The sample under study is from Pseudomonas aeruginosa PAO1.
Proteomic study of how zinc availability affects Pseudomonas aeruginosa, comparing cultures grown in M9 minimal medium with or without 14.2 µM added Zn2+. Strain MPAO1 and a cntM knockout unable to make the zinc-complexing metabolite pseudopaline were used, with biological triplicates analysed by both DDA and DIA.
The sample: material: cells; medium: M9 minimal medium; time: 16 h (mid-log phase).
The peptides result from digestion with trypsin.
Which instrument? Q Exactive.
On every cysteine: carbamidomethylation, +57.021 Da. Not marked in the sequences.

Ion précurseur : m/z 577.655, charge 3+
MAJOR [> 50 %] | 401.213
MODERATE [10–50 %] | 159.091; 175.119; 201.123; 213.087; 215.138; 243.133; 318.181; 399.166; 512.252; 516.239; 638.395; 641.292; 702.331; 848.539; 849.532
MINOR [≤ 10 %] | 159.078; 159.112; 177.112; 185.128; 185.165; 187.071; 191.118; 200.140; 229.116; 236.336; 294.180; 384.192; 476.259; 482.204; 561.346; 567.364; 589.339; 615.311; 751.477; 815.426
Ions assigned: y5 at 567.36, y6 +A at 638.40, y7 +L at 751.48, y8 +P at 848.54, b2 +IE at 243.13, b5 +PDW at 641.29, a2 at 215.14, int. PDW at 399.17, int. PLAGH at 476.26, int. PDWL at 512.25, imm(W) at 159.09
Likeliest peptide: IEPDWLEPLAGHLIK
ID confidence: 90%
Modifications: none | Calculated monoisotopic mass: 1729.9403 Da | Share of listed intensity explained: 38% | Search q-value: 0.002 | From protein: RNA helicase (PA3297, Q9HYU6) | Position in protein: 711-725 | Observed mass: 1729.943 Da